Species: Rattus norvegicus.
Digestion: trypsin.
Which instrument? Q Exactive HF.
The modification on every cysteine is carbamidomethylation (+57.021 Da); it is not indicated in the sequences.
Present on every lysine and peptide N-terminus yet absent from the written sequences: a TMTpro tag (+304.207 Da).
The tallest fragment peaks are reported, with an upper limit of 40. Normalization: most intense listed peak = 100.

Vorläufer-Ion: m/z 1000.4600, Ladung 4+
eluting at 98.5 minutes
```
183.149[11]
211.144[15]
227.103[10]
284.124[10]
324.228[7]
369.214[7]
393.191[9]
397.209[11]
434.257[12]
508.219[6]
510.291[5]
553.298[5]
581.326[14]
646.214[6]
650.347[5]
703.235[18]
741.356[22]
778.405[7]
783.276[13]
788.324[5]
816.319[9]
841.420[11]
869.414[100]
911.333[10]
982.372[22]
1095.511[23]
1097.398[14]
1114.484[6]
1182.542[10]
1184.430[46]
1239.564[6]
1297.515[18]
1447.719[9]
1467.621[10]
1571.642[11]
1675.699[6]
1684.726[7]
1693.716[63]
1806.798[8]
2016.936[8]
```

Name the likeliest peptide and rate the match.
EFCQPESGCDGLLGQPLLPEGLISDAQCDDSMR
Confidence: confident, 99%
Lower-ranked matches: none

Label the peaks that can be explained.
- 393.191: y3
- 508.219: y4
- 783.276: y6
- 911.333: y7
- 982.372: y8
- 1097.398: y9
- 1184.430: y10
- 1297.515: y11
- 1467.621: y13
- 1693.716: y15
- 1806.798: y16
- 2016.936: y18
- 434.257: b1
- 581.326: b2
- 741.356: b3
- 869.414: b4
- 1095.511: b6
- 1182.542: b7
- 1239.564: b8
- 1571.642: b11
- 1684.726: b12
- 1675.699: y15-H2O
- 841.420: a4
- 183.149: int. PL-CO
- 211.144: int. PL
- 227.103: int. PE
- 284.124: int. PEG
- 324.228: int. PLL
- 397.209: int. LPEG
- 510.291: int. PEGLI
- 646.214: int. PESGCD

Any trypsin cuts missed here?
There are none.